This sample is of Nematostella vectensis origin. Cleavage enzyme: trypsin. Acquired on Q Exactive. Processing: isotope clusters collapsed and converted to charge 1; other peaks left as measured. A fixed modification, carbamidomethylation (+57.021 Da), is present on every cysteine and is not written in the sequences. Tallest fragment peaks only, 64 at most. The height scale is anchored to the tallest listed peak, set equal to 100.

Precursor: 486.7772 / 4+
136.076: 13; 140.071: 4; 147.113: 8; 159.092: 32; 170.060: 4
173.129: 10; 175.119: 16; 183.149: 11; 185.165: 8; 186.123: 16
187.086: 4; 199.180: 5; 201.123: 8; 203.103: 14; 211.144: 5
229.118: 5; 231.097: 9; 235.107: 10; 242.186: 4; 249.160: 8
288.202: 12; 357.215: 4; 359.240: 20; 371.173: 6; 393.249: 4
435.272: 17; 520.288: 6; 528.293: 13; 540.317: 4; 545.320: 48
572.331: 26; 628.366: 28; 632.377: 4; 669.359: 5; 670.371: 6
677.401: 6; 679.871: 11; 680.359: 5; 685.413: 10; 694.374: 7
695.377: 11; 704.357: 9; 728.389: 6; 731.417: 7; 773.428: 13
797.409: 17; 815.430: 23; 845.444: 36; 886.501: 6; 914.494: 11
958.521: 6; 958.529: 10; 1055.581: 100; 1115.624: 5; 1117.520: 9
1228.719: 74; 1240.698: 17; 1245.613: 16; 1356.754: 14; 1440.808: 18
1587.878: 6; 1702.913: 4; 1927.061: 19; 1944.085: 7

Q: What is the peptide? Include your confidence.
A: KLDFSLGKPLCLHFLR
Assignment confidence: 0.99

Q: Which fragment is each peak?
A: 175.12 y(1); 242.19 b(2); 288.20 y(2); 357.22 b(3); 371.17 int. PLC; 435.27 y(3); 528.29 y(8)^2; 572.33 y(4); 677.40 y(11)^2; 685.41 y(5); 845.44 y(6); 958.53 y(7); 1055.58 y(8); 1240.70 y(10); 1440.81 y(12); 1587.88 y(13); 1702.91 y(14); 1944.09 precursor